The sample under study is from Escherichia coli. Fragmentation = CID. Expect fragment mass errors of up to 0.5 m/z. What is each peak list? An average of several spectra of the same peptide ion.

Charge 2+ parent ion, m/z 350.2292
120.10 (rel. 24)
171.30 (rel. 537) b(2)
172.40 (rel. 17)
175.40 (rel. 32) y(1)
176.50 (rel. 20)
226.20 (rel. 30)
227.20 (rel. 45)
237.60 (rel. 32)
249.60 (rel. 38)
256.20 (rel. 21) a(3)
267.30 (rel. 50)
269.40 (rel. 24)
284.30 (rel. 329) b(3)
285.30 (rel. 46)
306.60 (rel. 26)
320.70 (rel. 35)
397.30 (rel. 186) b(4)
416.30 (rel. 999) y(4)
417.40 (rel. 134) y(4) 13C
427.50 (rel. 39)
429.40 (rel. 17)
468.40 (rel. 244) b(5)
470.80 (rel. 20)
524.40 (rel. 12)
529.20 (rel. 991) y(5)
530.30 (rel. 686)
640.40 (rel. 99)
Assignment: IGLLAGR (prob. 0.90)
Modified residues: none; Formula: C31H58N10O8; Source protein: dTDP-fucosamine acetyltransferase (wecD, P27832); Protein positions: 165-171; Order not shown by the fragments: I1-G2